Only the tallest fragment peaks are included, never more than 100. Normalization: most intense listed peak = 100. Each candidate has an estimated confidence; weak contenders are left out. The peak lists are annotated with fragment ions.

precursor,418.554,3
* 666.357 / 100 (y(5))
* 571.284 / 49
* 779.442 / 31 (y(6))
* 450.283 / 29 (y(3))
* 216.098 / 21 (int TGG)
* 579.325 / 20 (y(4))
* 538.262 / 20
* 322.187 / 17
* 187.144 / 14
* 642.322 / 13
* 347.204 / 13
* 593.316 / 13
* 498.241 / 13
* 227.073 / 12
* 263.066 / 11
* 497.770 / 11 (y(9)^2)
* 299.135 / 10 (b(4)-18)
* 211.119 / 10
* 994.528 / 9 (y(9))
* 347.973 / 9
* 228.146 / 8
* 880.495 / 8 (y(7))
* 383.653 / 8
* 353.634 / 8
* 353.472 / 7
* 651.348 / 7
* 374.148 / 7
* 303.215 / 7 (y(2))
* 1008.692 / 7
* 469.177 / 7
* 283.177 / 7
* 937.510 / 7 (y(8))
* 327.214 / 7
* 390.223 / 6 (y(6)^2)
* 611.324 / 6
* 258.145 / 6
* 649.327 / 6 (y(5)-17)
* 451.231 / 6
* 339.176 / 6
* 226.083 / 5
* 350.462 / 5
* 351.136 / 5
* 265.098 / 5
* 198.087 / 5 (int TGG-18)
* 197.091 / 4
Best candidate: SATGGTLSEFRK
Probability: 0.99
Alternative assignments: none in contention
PTMs: none
Chemical formula: C53H88N16O19
Calculated monoisotopic mass: 1252.6412 Da
Explained intensity: 46%
Bond coverage: 8 of 11
Protein match: Phosphoglucomutase/phosphomannomutase family protein (CT0260, Q8KFR2)
Protein positions: 367-378
Precursor neutral mass: 1252.640 Da
Stretches of unproven order: S1-T3, R11-K12

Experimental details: The sample was sourced from Chlorobaculum tepidum TLS. Proteolytic enzyme: trypsin. Fragmentation by HCD.